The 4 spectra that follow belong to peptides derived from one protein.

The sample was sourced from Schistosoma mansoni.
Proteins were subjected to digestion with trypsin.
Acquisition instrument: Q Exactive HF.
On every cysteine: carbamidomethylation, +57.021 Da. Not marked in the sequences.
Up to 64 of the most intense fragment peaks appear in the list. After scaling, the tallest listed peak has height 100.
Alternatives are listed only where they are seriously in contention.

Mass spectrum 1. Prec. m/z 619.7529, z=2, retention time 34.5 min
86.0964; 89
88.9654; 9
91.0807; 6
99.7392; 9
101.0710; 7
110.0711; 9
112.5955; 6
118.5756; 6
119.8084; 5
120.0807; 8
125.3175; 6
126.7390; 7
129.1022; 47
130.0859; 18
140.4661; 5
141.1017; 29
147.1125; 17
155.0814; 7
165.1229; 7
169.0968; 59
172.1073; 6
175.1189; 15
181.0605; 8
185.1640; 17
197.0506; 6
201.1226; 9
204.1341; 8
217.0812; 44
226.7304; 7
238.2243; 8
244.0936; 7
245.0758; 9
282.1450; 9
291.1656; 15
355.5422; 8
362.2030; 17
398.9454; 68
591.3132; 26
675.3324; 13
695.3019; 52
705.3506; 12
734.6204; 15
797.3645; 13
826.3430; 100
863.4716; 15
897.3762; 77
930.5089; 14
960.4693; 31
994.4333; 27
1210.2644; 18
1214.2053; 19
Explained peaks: {"147.1125": "y1", "204.1341": "y2", "291.1656": "y3", "362.2030": "y4", "695.3019": "y7", "826.3430": "y8", "897.3762": "y9", "994.4333": "y10", "245.0758": "b2", "129.1022": "y1-H2O", "130.0859": "y1-NH3", "217.0812": "a2"}
Candidates:
1) DEPAMSMDASGK, 0.99

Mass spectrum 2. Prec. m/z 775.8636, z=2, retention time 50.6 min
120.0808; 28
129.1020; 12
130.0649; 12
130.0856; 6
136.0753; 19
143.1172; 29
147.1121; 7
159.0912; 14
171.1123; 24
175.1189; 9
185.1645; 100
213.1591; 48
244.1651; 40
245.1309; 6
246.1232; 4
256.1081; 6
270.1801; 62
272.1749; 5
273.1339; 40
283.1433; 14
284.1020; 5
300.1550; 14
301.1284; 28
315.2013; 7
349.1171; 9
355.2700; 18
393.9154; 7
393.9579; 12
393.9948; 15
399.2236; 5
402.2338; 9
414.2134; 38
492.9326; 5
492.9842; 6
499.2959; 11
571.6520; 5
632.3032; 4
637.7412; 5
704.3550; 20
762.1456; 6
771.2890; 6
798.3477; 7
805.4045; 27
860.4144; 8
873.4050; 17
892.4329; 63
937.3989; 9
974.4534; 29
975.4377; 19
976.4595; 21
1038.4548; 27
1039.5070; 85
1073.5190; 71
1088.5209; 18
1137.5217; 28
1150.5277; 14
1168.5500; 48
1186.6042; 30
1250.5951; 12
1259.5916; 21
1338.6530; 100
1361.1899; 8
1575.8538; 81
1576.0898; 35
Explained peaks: {"175.1189": "y1", "937.3989": "y8", "1038.4548": "y9", "1137.5217": "y10", "1250.5951": "y11", "301.1284": "b2", "414.2134": "b3", "873.4050": "b8", "499.2959": "y4-CH4SO", "974.4534": "y9-CH4SO", "1073.5190": "y10-CH4SO", "1186.6042": "y11-CH4SO", "284.1020": "b2-NH3", "273.1339": "a2", "159.0912": "W immonium"}
Candidates:
1) NWIVTGSDDM(ox)QLR, 0.99
Likely also present: VIGLEFSTSNTSAPK, charge 2, m/z 775.91; its peaks: y1 147.1121, b2 213.1591, y2 244.1651, b3 270.1801, y3 315.2013, y4 402.2338, y7 704.3550, y8 805.4045, y9 892.4329, y10 1039.5070, y11 1168.5500, y13 1338.6530

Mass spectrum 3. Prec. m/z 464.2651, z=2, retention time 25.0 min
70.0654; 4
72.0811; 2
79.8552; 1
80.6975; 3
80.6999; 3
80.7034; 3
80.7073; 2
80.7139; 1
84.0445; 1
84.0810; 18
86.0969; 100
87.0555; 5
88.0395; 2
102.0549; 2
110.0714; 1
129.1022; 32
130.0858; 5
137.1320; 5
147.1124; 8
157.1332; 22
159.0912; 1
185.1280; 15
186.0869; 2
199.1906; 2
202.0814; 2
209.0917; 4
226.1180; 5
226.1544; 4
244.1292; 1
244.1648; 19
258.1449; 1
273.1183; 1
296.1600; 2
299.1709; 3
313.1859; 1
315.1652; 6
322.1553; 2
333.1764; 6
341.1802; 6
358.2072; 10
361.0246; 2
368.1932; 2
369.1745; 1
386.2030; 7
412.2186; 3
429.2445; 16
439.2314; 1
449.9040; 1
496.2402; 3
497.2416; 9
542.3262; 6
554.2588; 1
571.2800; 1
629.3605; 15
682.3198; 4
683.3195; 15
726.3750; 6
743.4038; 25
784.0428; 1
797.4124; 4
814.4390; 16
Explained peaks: {"147.1124": "y1", "244.1648": "y2", "358.2072": "y3", "429.2445": "y4", "542.3262": "y5", "629.3605": "y6", "743.4038": "y7", "814.4390": "y8", "185.1280": "b2", "299.1709": "b3", "386.2030": "b4", "129.1022": "y1-H2O", "130.0858": "y1-NH3", "226.1544": "y2-H2O", "341.1802": "y3-NH3", "412.2186": "y4-NH3", "726.3750": "y7-NH3", "797.4124": "y8-NH3", "368.1932": "b4-H2O", "369.1745": "b4-NH3", "157.1332": "a2", "186.0869": "AN internal", "202.0814": "NS internal", "273.1183": "ANS internal", "315.1652": "NSL internal", "70.0654": "P immonium", "84.0810": "K-NH3 immonium", "86.0969": "L/I immonium", "87.0555": "N immonium"}
Candidates:
1) IANSLANPK, 0.99

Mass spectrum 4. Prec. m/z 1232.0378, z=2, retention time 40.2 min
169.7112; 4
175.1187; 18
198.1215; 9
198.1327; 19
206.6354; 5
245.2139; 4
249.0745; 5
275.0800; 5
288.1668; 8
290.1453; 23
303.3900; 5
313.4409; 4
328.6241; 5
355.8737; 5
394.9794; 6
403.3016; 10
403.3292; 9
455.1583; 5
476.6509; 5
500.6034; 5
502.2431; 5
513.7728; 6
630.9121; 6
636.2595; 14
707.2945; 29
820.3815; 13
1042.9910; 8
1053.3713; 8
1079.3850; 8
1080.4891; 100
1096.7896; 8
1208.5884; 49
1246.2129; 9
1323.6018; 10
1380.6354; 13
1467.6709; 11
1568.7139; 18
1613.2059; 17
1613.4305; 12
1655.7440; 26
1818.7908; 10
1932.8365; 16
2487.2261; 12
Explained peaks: {"175.1187": "y1", "290.1453": "y2", "636.2595": "y6", "707.2945": "y7", "820.3815": "y8", "1080.4891": "y10", "1208.5884": "y11", "1323.6018": "y12", "1380.6354": "y13", "1467.6709": "y14", "1568.7139": "y15", "1655.7440": "y16", "1818.7908": "y17", "275.0800": "NC internal"}
Candidates:
1) GVNCVDYSTSGDKPYLASGSDDR, 0.99

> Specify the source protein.
Beta'-coat protein (A0A3Q0KCM5).

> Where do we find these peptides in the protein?
NWIVTGSDDMQLR (70-82), GVNCVDYSTSGDKPYLASGSDDR (187-209), DEPAMSMDASGK (302-313), IANSLANPK (801-809).

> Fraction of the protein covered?
A total of 57 of 1023 residues (6%).